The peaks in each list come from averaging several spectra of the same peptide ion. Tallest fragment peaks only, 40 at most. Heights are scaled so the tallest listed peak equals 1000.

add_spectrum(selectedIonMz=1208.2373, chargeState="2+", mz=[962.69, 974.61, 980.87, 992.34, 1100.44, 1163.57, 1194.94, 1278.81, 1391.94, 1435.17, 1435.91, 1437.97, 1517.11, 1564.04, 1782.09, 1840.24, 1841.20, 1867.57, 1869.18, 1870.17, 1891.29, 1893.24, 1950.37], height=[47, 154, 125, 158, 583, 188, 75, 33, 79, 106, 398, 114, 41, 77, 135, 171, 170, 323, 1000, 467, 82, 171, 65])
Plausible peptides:
1. [iTRAQ8plex]-YGRPLLGC[Carbamidomethyl]TIK[iTRAQ8plex]PK[iTRAQ8plex] | 90%
Matched intensity: 19%; Bonds covered: 3 of 12; Organism: Arabidopsis thaliana; Stretches of unproven order: Y1-G2, R3-C8, T9-I10, K11-K13
Labelled peaks:
- 1435.91: b10
- 1840.24: a11
- 980.87: y3
- 1891.29: y11
- 1194.94: y5
- 962.69: y3-H2O

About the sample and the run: Sample species: Arabidopsis thaliana. The technique used to fragment the peptides was CID. MS2 resolution: low (0.5 m/z tolerance).